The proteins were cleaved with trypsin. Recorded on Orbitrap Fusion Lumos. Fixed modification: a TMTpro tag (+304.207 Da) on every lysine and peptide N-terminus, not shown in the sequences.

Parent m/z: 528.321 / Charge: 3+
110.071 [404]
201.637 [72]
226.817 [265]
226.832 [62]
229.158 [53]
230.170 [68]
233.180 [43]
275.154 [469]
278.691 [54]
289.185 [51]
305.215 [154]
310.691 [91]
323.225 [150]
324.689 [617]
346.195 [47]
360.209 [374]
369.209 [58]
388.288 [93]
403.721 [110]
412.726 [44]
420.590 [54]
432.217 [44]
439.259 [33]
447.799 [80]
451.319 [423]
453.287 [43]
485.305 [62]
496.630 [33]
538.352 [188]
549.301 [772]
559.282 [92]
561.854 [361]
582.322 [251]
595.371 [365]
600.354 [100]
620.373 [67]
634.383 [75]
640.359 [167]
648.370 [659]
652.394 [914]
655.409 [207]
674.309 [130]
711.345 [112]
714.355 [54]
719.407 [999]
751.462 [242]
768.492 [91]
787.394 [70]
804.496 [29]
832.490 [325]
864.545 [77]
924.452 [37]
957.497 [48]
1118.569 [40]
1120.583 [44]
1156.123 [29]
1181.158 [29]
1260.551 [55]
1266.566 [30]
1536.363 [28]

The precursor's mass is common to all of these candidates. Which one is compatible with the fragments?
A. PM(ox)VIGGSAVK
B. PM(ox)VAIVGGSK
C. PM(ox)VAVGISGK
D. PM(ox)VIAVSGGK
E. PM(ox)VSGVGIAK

Answer: B (PM(ox)VAIVGGSK). Totals of matched b and y ions: 3 for A, 10 for B, 6 for C, 6 for D and 3 for E.

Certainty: confident, 98%
Ions assigned:
- 289.19: y3-H2O^2+
- 305.22: intact tag
- 451.32: y1
- 485.31: b2-CH4SO
- 538.35: y2
- 549.30: b2
- 595.37: y3
- 620.37: a3
- 634.38: y4-H2O
- 648.37: b3
- 652.39: y4
- 655.41: b4-CH4SO
- 719.41: b4
- 751.46: y5
- 768.49: b5-CH4SO
- 804.50: a5
- 832.49: b5
- 864.55: y6